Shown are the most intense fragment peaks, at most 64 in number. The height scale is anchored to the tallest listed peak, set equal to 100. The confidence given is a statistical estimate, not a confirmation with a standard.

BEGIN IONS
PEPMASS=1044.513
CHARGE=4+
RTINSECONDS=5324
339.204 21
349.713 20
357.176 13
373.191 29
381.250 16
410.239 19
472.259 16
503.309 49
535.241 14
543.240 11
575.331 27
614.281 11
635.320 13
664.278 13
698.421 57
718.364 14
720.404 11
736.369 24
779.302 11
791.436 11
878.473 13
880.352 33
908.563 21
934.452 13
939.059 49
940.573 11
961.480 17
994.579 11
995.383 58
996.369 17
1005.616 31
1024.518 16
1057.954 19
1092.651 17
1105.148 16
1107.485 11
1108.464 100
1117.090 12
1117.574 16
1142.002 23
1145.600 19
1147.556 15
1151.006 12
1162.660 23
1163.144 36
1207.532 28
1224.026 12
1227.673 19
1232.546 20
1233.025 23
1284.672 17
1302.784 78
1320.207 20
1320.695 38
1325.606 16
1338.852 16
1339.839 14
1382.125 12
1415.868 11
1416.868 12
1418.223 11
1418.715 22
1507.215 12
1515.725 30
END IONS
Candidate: LVC[+57.0215]VYTPQLAPIAVEIC[+57.0215]QHLATTFNQVLDTDEGSDEK [highly likely]
Formula: C182H288N46O62S2
Intensity explained: 35%
Cleavages seen: 14 of 36
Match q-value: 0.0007
From protein: Importin N-terminal domain-containing protein (PSYICH_LOCUS637, A0A9P0G7Q8)
Organism: Psylliodes chrysocephalus
Observed mass: 4174.023 Da
Identified fragments:
535.241: y(5)
664.278: y(6)
779.302: y(7)
880.352: y(8)
995.383: y(9)
1108.464: y(10)
1207.532: y(11)
1325.606: y(23)²⁺
1515.725: y(27)²⁺
373.191: b(3)
472.259: b(4)
635.320: b(5)
736.369: b(6)
961.480: b(8)
1145.600: b(10)
1507.215: y(27)-NH3²⁺
718.364: b(6)-H2O
339.204: internal PQL
381.250: internal PIAV
410.239: internal PQLA

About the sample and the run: The sample comes from Psylliodes chrysocephalus. Recorded for this sample: material: whole body, adult females (pool of 4). Cleavage enzyme: trypsin. Instrument = Q Exactive; fragmentation = HCD.